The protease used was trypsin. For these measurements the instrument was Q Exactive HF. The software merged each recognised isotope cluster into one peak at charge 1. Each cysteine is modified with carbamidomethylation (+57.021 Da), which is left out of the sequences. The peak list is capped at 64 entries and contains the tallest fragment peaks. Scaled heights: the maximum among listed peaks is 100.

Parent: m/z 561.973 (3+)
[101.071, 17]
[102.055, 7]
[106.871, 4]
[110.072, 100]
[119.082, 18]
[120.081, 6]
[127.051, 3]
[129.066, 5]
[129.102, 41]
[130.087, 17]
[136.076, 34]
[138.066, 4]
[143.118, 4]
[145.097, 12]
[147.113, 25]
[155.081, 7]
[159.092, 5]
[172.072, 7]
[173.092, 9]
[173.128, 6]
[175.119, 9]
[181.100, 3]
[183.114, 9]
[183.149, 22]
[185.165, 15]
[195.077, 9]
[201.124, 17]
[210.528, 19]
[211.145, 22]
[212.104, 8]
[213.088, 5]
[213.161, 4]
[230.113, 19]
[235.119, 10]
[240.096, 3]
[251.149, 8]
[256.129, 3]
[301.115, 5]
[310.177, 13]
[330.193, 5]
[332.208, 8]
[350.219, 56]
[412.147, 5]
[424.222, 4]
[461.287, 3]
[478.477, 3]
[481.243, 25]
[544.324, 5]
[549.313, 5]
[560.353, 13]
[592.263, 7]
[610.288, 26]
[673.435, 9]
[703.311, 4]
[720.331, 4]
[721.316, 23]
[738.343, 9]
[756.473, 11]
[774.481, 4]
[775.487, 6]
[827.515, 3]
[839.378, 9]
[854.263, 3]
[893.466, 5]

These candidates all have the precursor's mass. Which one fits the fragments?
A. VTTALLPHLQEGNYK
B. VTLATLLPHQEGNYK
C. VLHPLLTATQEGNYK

Option: C; peptide: VLHPLLTATQEGNYK.

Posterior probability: 99%
Fragment ions: 101.071 imm Q | 102.055 imm E | 110.072 imm H | 129.102 y1-H2O | 130.087 y1-NH3 | 136.076 imm Y | 145.097 internal-TA-CO | 147.113 y1 | 155.081 internal-TA-H2O | 172.072 internal-GN | 173.092 internal-TA | 183.149 internal-PL-CO | 185.165 a2 | 211.145 internal-PL | 212.104 internal-TQ-H2O | 213.161 b2 | 230.113 internal-TQ | 235.119 internal-HP | 251.149 internal-LH | 301.115 internal-EGN | 310.177 y2 | 332.208 b3-H2O | 350.219 b3 | 424.222 y3 | 461.287 internal-LHPL | 481.243 y4 | 560.353 b5 | 592.263 y5-H2O | 610.288 y5 | 673.435 b6 | 720.331 y6-H2O | 721.316 y6-NH3 | 738.343 y6 | 756.473 b7-H2O | 774.481 b7 | 827.515 b8-H2O | 839.378 y7